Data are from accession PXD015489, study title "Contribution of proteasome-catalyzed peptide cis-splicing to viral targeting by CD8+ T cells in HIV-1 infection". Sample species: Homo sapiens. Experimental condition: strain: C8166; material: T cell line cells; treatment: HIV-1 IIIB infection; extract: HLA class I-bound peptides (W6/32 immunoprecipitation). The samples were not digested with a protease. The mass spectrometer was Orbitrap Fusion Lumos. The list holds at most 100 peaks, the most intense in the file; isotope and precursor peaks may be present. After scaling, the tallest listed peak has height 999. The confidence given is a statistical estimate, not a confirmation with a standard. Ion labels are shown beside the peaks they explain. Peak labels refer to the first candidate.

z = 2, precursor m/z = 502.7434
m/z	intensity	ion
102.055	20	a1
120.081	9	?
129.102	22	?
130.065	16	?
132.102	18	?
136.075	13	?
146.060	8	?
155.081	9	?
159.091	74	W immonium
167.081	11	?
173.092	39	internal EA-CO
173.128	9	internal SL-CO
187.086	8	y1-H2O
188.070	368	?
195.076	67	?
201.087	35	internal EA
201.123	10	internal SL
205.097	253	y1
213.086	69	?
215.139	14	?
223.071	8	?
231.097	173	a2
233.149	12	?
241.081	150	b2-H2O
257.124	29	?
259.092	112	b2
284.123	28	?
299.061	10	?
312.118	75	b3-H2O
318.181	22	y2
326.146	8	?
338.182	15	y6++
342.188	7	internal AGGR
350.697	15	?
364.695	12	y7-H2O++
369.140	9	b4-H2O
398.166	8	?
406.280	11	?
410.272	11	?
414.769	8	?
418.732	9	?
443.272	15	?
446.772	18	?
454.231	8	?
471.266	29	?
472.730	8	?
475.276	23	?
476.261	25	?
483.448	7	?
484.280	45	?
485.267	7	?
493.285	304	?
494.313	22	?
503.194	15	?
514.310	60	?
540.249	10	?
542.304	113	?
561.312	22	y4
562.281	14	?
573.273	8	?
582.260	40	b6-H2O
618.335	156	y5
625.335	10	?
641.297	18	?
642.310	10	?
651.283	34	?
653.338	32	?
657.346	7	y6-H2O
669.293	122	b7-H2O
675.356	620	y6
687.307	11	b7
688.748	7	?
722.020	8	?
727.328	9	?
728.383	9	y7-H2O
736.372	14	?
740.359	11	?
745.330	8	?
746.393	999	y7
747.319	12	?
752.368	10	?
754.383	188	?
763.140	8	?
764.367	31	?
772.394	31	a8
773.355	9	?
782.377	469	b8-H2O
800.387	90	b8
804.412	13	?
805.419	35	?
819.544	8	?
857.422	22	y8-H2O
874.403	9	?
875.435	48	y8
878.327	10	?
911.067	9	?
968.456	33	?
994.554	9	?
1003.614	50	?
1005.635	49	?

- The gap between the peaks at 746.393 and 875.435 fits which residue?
  The difference is 129.042, which corresponds to glutamate (E), residue mass 129.043.

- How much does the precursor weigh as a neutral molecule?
  Neutral mass = 2 × (m/z − 1.00728) = 1003.472 Da.

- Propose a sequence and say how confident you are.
  #1 EEAGGRSLW [99%]

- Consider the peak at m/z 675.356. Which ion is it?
  Assignment for m/z 675.356: y6, i.e. the last 6 residues (GGRSLW), charge 1+.

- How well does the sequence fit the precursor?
  That is an error of -0.1 ppm, since the calculated m/z is 502.7434.

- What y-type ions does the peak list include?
  y1, y2, y4, y5, y6, y7 and y8.